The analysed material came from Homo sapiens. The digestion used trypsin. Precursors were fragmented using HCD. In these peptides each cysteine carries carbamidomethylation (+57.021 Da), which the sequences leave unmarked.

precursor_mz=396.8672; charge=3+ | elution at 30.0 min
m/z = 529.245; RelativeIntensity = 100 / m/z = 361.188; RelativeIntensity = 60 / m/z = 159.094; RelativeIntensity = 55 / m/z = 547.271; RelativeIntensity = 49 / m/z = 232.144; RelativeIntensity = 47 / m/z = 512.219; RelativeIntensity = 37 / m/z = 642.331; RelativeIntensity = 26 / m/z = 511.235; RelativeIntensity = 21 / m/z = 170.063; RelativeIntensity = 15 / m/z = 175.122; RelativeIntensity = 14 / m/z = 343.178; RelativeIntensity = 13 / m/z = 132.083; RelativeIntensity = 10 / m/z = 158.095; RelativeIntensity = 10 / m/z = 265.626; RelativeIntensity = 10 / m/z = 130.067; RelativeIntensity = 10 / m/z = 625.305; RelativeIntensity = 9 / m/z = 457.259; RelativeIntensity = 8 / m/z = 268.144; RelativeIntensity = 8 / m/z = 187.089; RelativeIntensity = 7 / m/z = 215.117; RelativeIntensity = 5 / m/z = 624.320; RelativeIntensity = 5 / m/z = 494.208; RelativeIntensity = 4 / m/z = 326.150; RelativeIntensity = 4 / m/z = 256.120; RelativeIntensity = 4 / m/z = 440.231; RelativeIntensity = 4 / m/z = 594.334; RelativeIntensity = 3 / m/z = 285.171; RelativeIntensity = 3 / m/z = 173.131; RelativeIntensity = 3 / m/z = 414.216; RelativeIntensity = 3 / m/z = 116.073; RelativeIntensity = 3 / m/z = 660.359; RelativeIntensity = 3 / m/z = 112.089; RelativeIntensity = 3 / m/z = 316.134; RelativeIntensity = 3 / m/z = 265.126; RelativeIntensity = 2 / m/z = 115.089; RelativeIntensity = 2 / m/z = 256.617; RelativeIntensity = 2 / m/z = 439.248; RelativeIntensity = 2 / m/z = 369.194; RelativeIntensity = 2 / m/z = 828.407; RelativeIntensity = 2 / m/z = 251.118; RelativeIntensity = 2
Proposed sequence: QREDIWEGR (99%)
Modified residues: none | Chemical formula: C50H77N17O17 | Bonds covered: 7 of 8 | Order taken from the database: Q1-R2
Identified fragments:
| m/z | ion |
|---|---|
| 529.245 | b4 |
| 361.188 | y3 |
| 159.094 | W immonium |
| 547.271 | y4 |
| 232.144 | y2 |
| 512.219 | b4-NH3 |
| 642.331 | b5 |
| 511.235 | b4-H2O |
| 175.122 | y1 |
| 343.178 | y3-H2O |
| 158.095 | y1-NH3 |
| 265.626 | y4-NH3++ |
| 625.305 | b5-NH3 |
| 268.144 | b2-NH3 |
| 215.117 | y2-NH3 |
| 624.320 | b5-H2O |
| 256.120 | b4-H2O++ |
| 285.171 | b2 |
| 414.216 | b3 |
| 660.359 | y5 |
| 112.089 | R-NH3 immonium |
| 316.134 | int. WE |
| 265.126 | b4++ |
| 828.407 | b6 |